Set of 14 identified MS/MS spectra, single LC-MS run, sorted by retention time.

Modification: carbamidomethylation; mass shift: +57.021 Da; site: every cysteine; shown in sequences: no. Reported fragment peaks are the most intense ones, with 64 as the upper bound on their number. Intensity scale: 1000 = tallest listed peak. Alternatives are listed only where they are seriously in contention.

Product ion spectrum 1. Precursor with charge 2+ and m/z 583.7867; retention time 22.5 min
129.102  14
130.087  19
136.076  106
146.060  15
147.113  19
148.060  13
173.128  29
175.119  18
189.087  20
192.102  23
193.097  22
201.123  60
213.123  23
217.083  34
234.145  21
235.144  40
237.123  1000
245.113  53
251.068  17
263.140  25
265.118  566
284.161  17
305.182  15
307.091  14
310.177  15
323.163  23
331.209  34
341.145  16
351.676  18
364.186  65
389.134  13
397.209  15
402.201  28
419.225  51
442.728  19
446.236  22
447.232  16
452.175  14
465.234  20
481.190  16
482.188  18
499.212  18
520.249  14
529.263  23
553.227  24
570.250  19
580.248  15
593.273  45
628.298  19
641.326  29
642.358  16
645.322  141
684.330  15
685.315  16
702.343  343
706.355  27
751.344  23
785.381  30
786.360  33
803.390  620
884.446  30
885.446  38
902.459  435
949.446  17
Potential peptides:
  TYVTGPENASK: 0.99
Modified residues: none
Bonds covered: 8 of 10
Identified fragments: 129.102 [y_1-H2O]; 130.087 [y_1-NH3]; 136.076 [imm. Y]; 147.113 [y_1]; 173.128 [VT-CO internal]; 201.123 [VT internal]; 234.145 [y_2]; 235.144 [YV-CO internal]; 237.123 [a_2]; 263.140 [YV internal]; 265.118 [b_2]; 305.182 [y_3]; 323.163 [y_6^2+]; 341.145 [PEN internal]; 351.676 [y_7^2+]; 364.186 [b_3]; 402.201 [y_8^2+]; 419.225 [y_4]; 442.728 [y_9-H2O^2+]; 465.234 [b_4]; 499.212 [PENAS internal]; 628.298 [y_6-NH3]; 645.322 [y_6]; 684.330 [y_7-H2O]; 685.315 [y_7-NH3]; 702.343 [y_7]; 785.381 [y_8-H2O]; 786.360 [y_8-NH3]; 803.390 [y_8]; 884.446 [y_9-H2O]; 902.459 [y_9]

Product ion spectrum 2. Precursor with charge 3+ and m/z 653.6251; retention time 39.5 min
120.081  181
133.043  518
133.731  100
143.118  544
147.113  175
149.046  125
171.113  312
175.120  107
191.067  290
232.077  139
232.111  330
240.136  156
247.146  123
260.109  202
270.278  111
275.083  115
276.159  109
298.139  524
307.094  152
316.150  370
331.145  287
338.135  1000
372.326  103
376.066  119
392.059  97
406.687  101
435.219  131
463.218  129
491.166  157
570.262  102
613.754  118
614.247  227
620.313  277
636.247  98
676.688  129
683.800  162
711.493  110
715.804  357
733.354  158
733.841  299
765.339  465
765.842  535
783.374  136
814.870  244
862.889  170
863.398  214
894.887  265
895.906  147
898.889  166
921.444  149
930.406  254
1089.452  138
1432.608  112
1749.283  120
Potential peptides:
  VACVVGFHEGM(ox)YETSEK: 0.99
Modified residues: oxidation on M11
Bonds covered: 10 of 16
Identified fragments: 120.081 [imm. F]; 133.043 [imm. C(cam)]; 143.118 [a_2]; 147.113 [y_1]; 171.113 [b_2]; 276.159 [y_2]; 331.145 [b_3]; 613.754 [y_10^2+]; 683.800 [b_12^2+]; 715.804 [y_12^2+]; 765.339 [y_13^2+]; 765.842 [y_13^2+ isotope]; 814.870 [y_14^2+]; 862.889 [y_15-CH4SO^2+]; 863.398 [y_15-CH4SO^2+ isotope]; 894.887 [y_15^2+]; 930.406 [y_16^2+]; 1089.452 [y_9]

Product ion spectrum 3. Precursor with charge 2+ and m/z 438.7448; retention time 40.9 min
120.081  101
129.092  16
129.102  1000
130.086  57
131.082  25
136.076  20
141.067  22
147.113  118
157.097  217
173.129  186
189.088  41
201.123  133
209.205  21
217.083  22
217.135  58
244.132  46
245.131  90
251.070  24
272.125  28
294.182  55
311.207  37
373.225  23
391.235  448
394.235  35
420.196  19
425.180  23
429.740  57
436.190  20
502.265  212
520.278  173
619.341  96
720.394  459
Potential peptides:
  GVTVEPFK: 0.99
Modified residues: none
Bonds covered: 6 of 7
Identified fragments: 120.081 [imm. F]; 129.102 [a_2]; 130.086 [y_1-NH3]; 147.113 [y_1]; 157.097 [b_2]; 173.129 [VT-CO internal]; 201.123 [VT internal]; 217.135 [PF-CO internal]; 245.131 [PF internal]; 294.182 [y_2]; 373.225 [y_3-H2O]; 391.235 [y_3]; 429.740 [p-H2O^2+]; 502.265 [y_4-H2O]; 520.278 [y_4]; 619.341 [y_5]; 720.394 [y_6]

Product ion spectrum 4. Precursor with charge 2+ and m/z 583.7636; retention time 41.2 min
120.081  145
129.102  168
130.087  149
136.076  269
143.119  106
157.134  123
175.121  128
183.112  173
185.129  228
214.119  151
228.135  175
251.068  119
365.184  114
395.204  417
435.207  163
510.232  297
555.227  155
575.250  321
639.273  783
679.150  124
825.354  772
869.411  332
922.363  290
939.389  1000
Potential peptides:
  GAVNWEDGYR: 0.99
Modified residues: none
Bonds covered: 6 of 9
Identified fragments: 136.076 [imm. Y]; 175.121 [y_1]; 214.119 [VN internal]; 228.135 [b_3]; 395.204 [y_3]; 510.232 [y_4]; 575.250 [p-NH3^2+]; 639.273 [y_5]; 825.354 [y_6]; 922.363 [y_7-NH3]; 939.389 [y_7]

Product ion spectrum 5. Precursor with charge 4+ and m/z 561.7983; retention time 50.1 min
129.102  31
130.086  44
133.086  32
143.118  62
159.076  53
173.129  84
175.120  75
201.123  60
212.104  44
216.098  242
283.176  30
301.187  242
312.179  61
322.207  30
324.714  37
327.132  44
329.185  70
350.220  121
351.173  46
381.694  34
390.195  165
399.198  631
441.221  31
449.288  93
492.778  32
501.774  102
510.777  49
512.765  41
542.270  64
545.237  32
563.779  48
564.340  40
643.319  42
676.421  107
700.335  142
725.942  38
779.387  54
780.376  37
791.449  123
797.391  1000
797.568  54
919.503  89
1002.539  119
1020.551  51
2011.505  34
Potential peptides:
  VLHVNIDQTVTGGIPGTTEHR: 0.99
Modified residues: none
Bonds covered: 14 of 20
Identified fragments: 159.076 [TG internal]; 173.129 [TV-CO internal]; 175.120 [y_1]; 201.123 [TV internal]; 216.098 [TGG internal]; 312.179 [y_2]; 329.185 [QTV internal]; 350.220 [b_3]; 390.195 [y_7-H2O^2+]; 399.198 [y_7^2+]; 441.221 [y_3]; 449.288 [b_4]; 501.774 [b_9-H2O^2+]; 510.777 [b_9^2+]; 512.765 [y_10^2+]; 542.270 [y_4]; 643.319 [y_5]; 676.421 [b_6]; 700.335 [y_6]; 779.387 [y_7-H2O]; 780.376 [y_7-NH3]; 791.449 [b_7]; 797.391 [y_7]; 919.503 [b_8]; 1002.539 [b_9-H2O]; 1020.551 [b_9]

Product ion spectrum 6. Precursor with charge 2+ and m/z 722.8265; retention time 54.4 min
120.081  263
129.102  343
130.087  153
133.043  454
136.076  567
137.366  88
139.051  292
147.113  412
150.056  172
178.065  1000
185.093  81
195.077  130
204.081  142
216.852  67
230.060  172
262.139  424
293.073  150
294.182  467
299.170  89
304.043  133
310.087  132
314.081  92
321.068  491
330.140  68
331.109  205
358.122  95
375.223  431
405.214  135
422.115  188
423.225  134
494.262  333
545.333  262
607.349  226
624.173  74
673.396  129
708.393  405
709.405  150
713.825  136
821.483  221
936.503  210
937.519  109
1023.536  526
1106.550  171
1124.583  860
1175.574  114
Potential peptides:
  CCTSDITLAEFK: 0.99
Modified residues: only the fixed ones
Bonds covered: 10 of 11
Identified fragments: 120.081 [imm. F]; 129.102 [y_1-H2O]; 130.087 [y_1-NH3]; 133.043 [a_1]; 147.113 [y_1]; 293.073 [a_2]; 294.182 [y_2]; 321.068 [b_2]; 405.214 [y_3-H2O]; 422.115 [b_3]; 423.225 [y_3]; 494.262 [y_4]; 607.349 [y_5]; 624.173 [b_5]; 708.393 [y_6]; 713.825 [p-H2O^2+]; 821.483 [y_7]; 936.503 [y_8]; 1023.536 [y_9]; 1124.583 [y_10]

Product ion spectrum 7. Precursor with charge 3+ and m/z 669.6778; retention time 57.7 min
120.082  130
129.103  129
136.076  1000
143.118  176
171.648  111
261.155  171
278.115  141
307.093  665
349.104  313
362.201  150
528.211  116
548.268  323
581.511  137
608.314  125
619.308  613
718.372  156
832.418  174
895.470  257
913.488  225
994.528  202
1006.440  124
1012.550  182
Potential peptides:
  GLYIHDITVYNVAGETNK: 0.90
Modified residues: none
Bonds covered: 8 of 17
Identified fragments: 129.103 [y_1-H2O]; 136.076 [imm. Y]; 143.118 [a_2]; 261.155 [y_2]; 278.115 [YN internal]; 362.201 [y_3]; 548.268 [y_5]; 619.308 [y_6]; 718.372 [y_7]; 832.418 [y_8]; 895.470 [b_8-H2O]; 913.488 [b_8]; 994.528 [b_9-H2O]; 1012.550 [b_9]

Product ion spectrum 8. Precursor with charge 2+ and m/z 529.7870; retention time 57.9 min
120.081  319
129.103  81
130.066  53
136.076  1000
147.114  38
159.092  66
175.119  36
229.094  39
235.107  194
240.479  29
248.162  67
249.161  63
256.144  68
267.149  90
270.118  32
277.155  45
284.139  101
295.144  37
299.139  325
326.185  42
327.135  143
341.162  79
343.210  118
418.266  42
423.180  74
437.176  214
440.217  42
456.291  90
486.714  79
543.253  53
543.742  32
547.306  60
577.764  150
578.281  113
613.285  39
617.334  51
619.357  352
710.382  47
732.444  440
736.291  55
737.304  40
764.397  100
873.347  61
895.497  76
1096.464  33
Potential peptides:
  YYLYLPAR: 0.99
Modified residues: none
Bonds covered: 6 of 7
Identified fragments: 136.076 [imm. Y]; 175.119 [y_1]; 249.161 [YL-CO internal]; 277.155 [YL internal]; 299.139 [a_2]; 326.185 [y_3-NH3]; 327.135 [b_2]; 343.210 [y_3]; 440.217 [b_3]; 456.291 [y_4]; 619.357 [y_5]; 732.444 [y_6]; 895.497 [y_7]
Probable co-eluting peptide: DRGEYDHVISAYYEGLTK (4+), giving 147.114 [y_1]; 248.162 [y_2]; 418.266 [y_4]; 547.306 [y_5]; 736.291 [b_6]; 873.347 [b_7]

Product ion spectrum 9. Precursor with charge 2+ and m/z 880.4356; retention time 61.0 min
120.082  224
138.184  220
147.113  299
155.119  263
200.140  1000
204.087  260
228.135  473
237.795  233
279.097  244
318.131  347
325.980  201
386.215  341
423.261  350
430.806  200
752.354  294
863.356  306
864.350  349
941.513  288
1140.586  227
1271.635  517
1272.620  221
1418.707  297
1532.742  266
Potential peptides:
  NINFDNTYQNIYIK: 0.90
Modified residues: none
Bonds covered: 6 of 13
Identified fragments: 120.082 [imm. F]; 147.113 [y_1]; 200.140 [a_2]; 228.135 [b_2]; 423.261 [y_3]; 941.513 [y_7]; 1271.635 [y_10]; 1418.707 [y_11]; 1532.742 [y_12]

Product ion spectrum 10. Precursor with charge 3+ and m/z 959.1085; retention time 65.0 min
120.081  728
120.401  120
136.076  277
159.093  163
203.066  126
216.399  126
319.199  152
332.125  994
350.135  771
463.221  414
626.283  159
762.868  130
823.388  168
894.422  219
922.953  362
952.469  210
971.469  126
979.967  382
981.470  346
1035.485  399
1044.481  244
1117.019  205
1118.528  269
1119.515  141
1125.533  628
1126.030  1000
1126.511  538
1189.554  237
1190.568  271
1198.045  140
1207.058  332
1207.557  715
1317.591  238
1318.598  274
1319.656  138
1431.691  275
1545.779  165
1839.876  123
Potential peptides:
  DSFLYYQNGQDILEAHSASGSSWTAK: 0.99
Modified residues: none
Bonds covered: 14 of 25
Identified fragments: 120.081 [imm. F]; 136.076 [imm. Y]; 159.093 [imm. W]; 203.066 [b_2]; 319.199 [y_3]; 332.125 [b_3-H2O]; 350.135 [b_3]; 463.221 [b_4]; 626.283 [b_5]; 823.388 [y_8]; 894.422 [y_9]; 922.953 [y_18^2+]; 971.469 [y_19-NH3^2+]; 979.967 [y_19^2+]; 981.470 [y_10]; 1035.485 [y_20-NH3^2+]; 1117.019 [y_21-NH3^2+]; 1118.528 [y_11]; 1125.533 [y_21^2+]; 1126.030 [y_21^2+ isotope]; 1189.554 [y_12]; 1198.045 [y_22-H2O^2+]; 1207.058 [y_22^2+]; 1207.557 [y_22^2+ isotope]; 1318.598 [y_13]; 1431.691 [y_14]

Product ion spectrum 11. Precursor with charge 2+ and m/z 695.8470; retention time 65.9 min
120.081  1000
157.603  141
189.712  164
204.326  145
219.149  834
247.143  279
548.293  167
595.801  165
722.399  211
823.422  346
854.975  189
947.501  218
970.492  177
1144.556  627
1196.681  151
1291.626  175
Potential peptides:
  VFSSFFQQCLK: 0.99
Modified residues: only the fixed ones
Bonds covered: 5 of 10
Identified fragments: 120.081 [imm. F]; 219.149 [a_2]; 247.143 [b_2]; 548.293 [y_4]; 823.422 [y_6]; 970.492 [y_7]; 1144.556 [y_9]; 1291.626 [y_10]

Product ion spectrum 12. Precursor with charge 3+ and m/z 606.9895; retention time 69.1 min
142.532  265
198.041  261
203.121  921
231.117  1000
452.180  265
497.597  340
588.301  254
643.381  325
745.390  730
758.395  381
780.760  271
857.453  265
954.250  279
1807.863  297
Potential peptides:
  MVVPGTYTIVDHAIFR: 0.90
Modified residues: none
Bonds covered: 4 of 15
Identified fragments: 203.121 [a_2]; 231.117 [b_2]; 745.390 [y_13^2+]; 758.395 [y_6]; 857.453 [y_7]

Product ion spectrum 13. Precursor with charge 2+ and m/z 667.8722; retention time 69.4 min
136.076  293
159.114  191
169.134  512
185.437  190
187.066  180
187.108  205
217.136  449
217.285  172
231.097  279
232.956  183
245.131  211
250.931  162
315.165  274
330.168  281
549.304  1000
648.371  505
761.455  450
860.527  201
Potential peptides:
  LMTEVLVPAFSK: 0.90
Modified residues: none
Bonds covered: 5 of 11
Identified fragments: 217.136 [a_2]; 231.097 [TE internal]; 245.131 [b_2]; 330.168 [TEV internal]; 549.304 [y_5]; 648.371 [y_6]; 761.455 [y_7]; 860.527 [y_8]

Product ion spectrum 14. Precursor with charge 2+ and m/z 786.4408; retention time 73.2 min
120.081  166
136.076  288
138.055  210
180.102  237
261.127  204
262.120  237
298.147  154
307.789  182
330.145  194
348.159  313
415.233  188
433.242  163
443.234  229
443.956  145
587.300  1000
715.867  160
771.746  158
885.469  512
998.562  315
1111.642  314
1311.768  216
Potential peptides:
  IM(ox)SILLGGAIPDDLK: 0.90
Modified residues: oxidation on M2
Bonds covered: 6 of 14
Identified fragments: 261.127 [b_2]; 330.145 [b_3-H2O]; 348.159 [b_3]; 443.234 [y_9^2+]; 587.300 [y_5]; 885.469 [y_9]; 998.562 [y_10]; 1111.642 [y_11]; 1311.768 [y_13]

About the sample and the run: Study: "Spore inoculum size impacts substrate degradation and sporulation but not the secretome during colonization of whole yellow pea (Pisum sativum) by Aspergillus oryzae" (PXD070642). Species listed for the study: Lathyrus oleraceus and Aspergillus oryzae RIB40. The study asks how spore inoculum size affects solid-state fermentation of whole yellow pea by Aspergillus oryzae, grown for 7 days. Aqueous extracts of colonized peas from different inoculum sizes were compared by secretome proteomics, alongside enzyme assays, colonization, biomass loss and sporulation. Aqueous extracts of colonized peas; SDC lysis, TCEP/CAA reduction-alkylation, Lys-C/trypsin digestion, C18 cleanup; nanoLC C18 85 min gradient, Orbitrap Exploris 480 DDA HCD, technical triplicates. Proteins were subjected to digestion with trypsin. Acquisition instrument: Orbitrap Exploris 480.